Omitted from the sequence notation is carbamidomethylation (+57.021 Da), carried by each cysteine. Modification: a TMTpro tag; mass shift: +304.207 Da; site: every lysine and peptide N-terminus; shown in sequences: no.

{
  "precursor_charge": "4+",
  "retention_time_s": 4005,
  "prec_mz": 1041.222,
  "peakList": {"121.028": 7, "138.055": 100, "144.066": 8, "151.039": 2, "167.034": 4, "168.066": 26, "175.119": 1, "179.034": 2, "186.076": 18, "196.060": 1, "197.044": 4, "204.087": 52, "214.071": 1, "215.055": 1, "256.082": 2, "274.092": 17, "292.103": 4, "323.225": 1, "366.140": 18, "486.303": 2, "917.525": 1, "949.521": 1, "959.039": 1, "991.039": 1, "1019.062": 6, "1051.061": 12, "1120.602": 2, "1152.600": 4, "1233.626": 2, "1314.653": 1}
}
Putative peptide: M(+15.99)IENGSLSFLPTLR plus an N-glycan near 2264 Da; its composition is open
Match probability: 90%
Identified fragments: [(138.055, "oxonium HexNAc fragment"), (144.066, "oxonium HexNAc fragment"), (168.066, "oxonium HexNAc-2H2O"), (175.119, "y1"), (186.076, "oxonium HexNAc-H2O"), (204.087, "oxonium HexNAc"), (366.140, "oxonium HexHexNAc"), (486.303, "y4"), (949.521, "Y0++"), (1051.061, "Y1++"), (1152.600, "b8"), (1233.626, "Y3++"), (1314.653, "Y4++")]

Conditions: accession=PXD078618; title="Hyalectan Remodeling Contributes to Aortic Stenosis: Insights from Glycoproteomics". The origin of the sample is Homo sapiens. The sample was digested using trypsin. The measurements used Orbitrap Ascend as the mass spectrometer and HCD for fragmentation.